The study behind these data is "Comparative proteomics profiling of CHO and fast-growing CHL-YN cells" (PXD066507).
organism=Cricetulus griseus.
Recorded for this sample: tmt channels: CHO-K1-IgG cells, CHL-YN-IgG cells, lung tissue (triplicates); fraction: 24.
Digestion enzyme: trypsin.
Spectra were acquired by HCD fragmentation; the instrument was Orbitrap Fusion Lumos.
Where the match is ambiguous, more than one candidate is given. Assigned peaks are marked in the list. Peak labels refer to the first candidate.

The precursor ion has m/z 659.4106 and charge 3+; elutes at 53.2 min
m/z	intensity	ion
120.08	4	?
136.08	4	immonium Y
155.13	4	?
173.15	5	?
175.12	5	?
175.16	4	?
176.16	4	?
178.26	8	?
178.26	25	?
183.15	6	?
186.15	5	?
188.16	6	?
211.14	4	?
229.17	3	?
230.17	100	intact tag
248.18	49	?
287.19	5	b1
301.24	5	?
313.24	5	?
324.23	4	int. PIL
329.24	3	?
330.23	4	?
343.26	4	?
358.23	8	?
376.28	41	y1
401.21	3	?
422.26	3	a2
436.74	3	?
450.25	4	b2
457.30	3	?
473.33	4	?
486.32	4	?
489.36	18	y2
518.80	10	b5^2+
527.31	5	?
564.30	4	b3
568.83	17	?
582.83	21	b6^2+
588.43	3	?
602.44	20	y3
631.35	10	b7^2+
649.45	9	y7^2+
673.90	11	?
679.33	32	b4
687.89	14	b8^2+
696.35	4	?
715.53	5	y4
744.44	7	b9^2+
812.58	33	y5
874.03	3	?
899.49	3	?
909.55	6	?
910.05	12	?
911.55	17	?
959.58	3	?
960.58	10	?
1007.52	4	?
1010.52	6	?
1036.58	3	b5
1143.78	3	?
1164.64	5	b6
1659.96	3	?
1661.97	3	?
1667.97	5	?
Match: [TMT6plex]-GYNDK[TMT6plex]QPILLK[TMT6plex]
ID confidence: confident, 99%
Chemical formula: C83[13C]12H157N18[15N]3O23
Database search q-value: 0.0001
Measured neutral mass: 1975.210 Da
Residues whose order the peaks leave open: none